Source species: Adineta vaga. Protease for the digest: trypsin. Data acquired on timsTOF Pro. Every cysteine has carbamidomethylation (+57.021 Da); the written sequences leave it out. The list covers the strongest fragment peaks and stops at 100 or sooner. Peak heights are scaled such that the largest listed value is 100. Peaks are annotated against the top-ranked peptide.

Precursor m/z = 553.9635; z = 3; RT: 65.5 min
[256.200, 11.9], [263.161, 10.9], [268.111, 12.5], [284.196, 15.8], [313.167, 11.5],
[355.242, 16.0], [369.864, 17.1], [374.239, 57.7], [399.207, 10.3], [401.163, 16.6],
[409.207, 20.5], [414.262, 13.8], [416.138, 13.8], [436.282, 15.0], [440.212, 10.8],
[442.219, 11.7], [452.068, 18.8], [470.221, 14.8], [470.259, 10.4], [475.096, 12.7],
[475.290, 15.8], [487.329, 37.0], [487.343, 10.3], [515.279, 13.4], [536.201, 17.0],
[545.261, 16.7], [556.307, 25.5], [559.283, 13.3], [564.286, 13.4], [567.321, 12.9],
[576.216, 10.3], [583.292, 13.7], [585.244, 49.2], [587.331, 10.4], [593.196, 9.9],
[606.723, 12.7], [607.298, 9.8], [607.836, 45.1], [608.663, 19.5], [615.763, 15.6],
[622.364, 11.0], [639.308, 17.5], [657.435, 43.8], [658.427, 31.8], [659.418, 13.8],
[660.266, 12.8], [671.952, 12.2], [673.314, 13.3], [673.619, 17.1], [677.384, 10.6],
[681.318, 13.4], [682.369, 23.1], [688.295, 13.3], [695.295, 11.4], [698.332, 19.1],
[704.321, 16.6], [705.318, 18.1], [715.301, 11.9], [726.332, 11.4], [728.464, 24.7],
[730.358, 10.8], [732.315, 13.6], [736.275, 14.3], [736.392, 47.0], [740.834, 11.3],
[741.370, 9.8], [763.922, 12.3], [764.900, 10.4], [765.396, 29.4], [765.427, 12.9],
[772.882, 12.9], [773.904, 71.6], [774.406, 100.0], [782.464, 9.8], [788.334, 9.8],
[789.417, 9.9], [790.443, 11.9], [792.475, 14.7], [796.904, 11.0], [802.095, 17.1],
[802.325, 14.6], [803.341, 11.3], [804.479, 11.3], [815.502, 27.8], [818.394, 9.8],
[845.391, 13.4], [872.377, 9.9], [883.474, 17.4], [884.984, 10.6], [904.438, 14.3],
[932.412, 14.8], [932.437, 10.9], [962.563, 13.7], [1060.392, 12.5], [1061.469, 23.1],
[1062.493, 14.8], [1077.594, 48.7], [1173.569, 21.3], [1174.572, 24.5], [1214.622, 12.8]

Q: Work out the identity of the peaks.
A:
m/z 374.239: y4
m/z 487.329: y5
m/z 657.435: y7
m/z 728.464: y8
m/z 815.502: y9
m/z 962.563: y10
m/z 1077.594: y11
m/z 607.836: y12^2+
m/z 773.904: y15^2+
m/z 583.292: b5
m/z 698.332: b6
m/z 845.391: b7
m/z 932.437: b8
m/z 1173.569: b11
m/z 736.392: y14-H2O^2+
m/z 764.900: y15-H2O^2+
m/z 765.396: y15-NH3^2+
m/z 904.438: a8
m/z 284.196: int(GLI)
m/z 774.406: y15^2+ 13C
m/z 1174.572: b11 13C

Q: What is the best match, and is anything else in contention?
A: IGQFHDFSAGLIIGGK
Conf.: 99%
Lower-ranked matches: none in contention

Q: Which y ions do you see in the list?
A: y4, y5, y7, y8, y9, y10, y11, y12 and y15.